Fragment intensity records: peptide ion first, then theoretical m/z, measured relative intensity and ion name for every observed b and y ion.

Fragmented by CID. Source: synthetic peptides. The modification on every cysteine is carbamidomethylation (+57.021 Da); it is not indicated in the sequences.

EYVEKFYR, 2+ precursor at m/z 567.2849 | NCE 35
485.2507 1000 y3; 502.7636 1000 y7²⁺; 742.3882 900 y5
613.3456 800 y4; 421.2320 600 y6²⁺; 841.4567 600 y6
293.1132 300 b2; 338.1823 300 y2; 521.2242 100 b4

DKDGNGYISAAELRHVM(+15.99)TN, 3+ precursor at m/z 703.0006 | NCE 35
932.4363 1000 y17²⁺; 863.9290 510 b16²⁺; 874.9229 360 y16²⁺
937.4467 270 b17²⁺; 814.3948 230 b15²⁺; 789.3907 170 y14²⁺
846.4121 130 y15²⁺; 987.9705 100 b18²⁺; 667.8148 80 b13²⁺
617.2712 70 y5; 679.3483 70 y12²⁺; 773.3723 70 y6
359.1561 60 b3; 745.8654 60 b14²⁺; 886.4564 60 y7
244.1292 50 b2; 381.1439 50 y3; 622.8062 50 y11²⁺
1015.4990 50 y8; 443.7318 40 y7²⁺; 587.2420 40 b6
530.2205 30 b5; 543.7717 30 y9²⁺; 579.2902 30 y10²⁺
750.3053 30 b7; 1086.5360 30 y9; 1221.5382 30 b12
1244.6052 30 y11; 234.1084 20 y2; 480.2122 20 y4
611.2728 20 b12²⁺; 760.8799 20 y13²⁺; 950.4214 20 b9
416.1776 10 b4; 508.2531 10 y8²⁺; 546.7515 10 b11²⁺
1021.4585 10 b10; 1092.4956 10 b11; 1157.5731 10 y10

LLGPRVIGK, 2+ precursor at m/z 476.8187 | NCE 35
726.4621 1000 y7; 363.7347 690 y7²⁺; 420.2767 480 y8²⁺
749.5032 340 b7; 806.5247 210 b8; 204.1343 150 y2
227.1754 140 b2; 669.4406 130 y6; 636.4191 90 b6
839.5461 70 y8; 317.2183 50 y3; 147.1128 40 y1
284.1969 40 b3; 335.2239 40 y6²⁺; 416.2867 30 y4
537.3508 30 b5; 318.7132 10 b6²⁺

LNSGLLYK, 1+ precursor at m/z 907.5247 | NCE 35
423.2602 1000 y3; 680.3978 957 y6; 761.4192 409 b7
485.2718 376 b5; 598.3559 333 b6; 593.3657 301 y5
536.3442 290 y4; 794.4407 237 y7; 310.1761 226 y2
372.1878 172 b4; 315.1663 32 b3

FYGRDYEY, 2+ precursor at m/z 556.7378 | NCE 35
802.3366 1000 y6; 931.3945 880 b7; 466.2009 540 b7²⁺
182.0812 220 y1; 311.1390 200 b2; 639.2885 100 b5
965.4000 80 y7; 474.1871 60 y3; 524.2616 60 b4
483.2036 40 y7²⁺; 373.1612 20 y5²⁺; 401.6719 20 y6²⁺
745.3151 20 y5

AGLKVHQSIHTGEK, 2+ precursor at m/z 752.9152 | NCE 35
1036.5171 1000 y9; 679.8624 675 b13²⁺; 688.8859 559 y12²⁺
734.4308 532 b7; 1135.5854 377 y10; 469.3133 351 b5
771.3995 338 y7; 899.4581 312 y8; 606.3722 299 b6
1071.6058 299 b10; 571.2834 286 y5; 632.3439 260 y11²⁺
934.5469 260 b9; 434.2245 247 y4; 370.2449 117 b4
717.3966 117 y13²⁺; 333.1768 91 y3; 684.3675 91 y6
1172.6534 91 b11; 615.3411 78 b12²⁺; 821.4628 78 b8
536.3065 52 b10²⁺; 568.2964 52 y10²⁺; 586.8304 52 b11²⁺
242.1499 39 b3; 518.7621 26 y9²⁺; 1229.6749 26 b12
1263.6804 13 y11; 1358.7175 13 b13

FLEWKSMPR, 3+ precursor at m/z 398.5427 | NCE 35
467.2342 1000 y7²⁺; 523.7762 423 y8²⁺; 261.1598 308 b2
490.2442 205 y4; 272.1717 115 y2; 403.2122 103 y3
390.2024 64 b3; 352.6920 51 b5²⁺; 309.6732 26 y5²⁺
576.2817 26 b4; 618.3392 26 y5; 245.6257 13 y4²⁺

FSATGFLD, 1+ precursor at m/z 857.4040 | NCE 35
724.3665 1000 b7; 611.2824 532 b6; 552.2664 404 y5
623.3035 340 y6; 464.2140 106 b5; 306.1448 64 b3
407.1925 64 b4; 710.3356 64 y7; 451.2187 43 y4

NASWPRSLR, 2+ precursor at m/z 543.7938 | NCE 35
912.4686 1000 b8; 628.3889 500 y5; 175.1190 380 y1
451.2538 380 y7²⁺; 186.0873 340 b2; 407.7378 300 y6²⁺
314.6981 260 y5²⁺; 375.2350 260 y3; 486.7723 240 y8²⁺
799.3846 200 b7; 712.3525 180 b6; 901.5002 140 y7
273.1194 120 b3; 814.4683 100 y6; 288.2030 80 y2
456.7379 40 b8²⁺; 459.1987 40 b4; 531.3362 40 y4

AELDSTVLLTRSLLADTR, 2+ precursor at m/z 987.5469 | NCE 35
1698.9272 1000 b16; 773.4516 410 y14²⁺; 887.5071 180 y16²⁺
276.1666 60 y2; 775.4308 60 y7; 1199.6631 40 b11
1512.8632 40 b14; 1583.9003 30 b15; 575.3148 20 y5
688.3988 20 y6; 829.4302 20 b8; 830.9650 20 y15²⁺
900.4911 20 b17²⁺; 942.5142 20 b9; 1799.9750 20 b17
462.2307 10 y4; 679.4117 10 y12²⁺; 931.5320 10 y8
1032.5796 10 y9; 1286.6951 10 b12; 1399.7792 10 b13

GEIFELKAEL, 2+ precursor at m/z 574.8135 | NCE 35
849.4716 1000 y7; 1017.5251 960 b9; 509.2662 770 b9²⁺
460.2766 620 y4; 702.4033 600 y6; 481.7815 590 y8²⁺
689.3505 520 b6; 888.4825 310 b8; 300.1554 300 b3
962.5557 200 y8; 817.4454 190 b7; 447.2238 180 b4
261.1445 140 y2; 332.1816 100 y3; 187.0713 80 b2
444.7449 80 b8²⁺; 425.2395 70 y7²⁺; 546.3028 70 y9²⁺

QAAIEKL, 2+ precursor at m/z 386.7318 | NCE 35
260.1969 1000 y2; 641.3617 956 b6; 502.3235 647 y4
321.1845 485 b6²⁺; 573.3607 456 y5; 132.1019 427 y1
287.1840 323 y5²⁺; 389.2395 309 y3; 513.2667 221 b5
200.1030 177 b2; 271.1401 147 b3; 251.6654 74 y4²⁺
322.7025 29 y6²⁺; 644.3978 29 y6

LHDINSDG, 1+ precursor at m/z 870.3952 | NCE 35
795.3632 1000 b7; 479.2613 390 b4; 593.3042 390 b5
680.3362 370 b6; 366.1772 350 b3; 757.3111 140 y7
620.2522 120 y6; 251.1503 90 b2; 392.1412 50 y4
505.2253 20 y5

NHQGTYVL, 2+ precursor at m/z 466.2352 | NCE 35
400.6879 1000 b7²⁺; 800.3686 630 b7; 701.3002 300 b6
231.1703 100 y2; 538.2368 70 b5; 351.1537 60 b6²⁺
394.2336 40 y3; 252.1091 20 b2; 680.3614 20 y6
132.1019 10 y1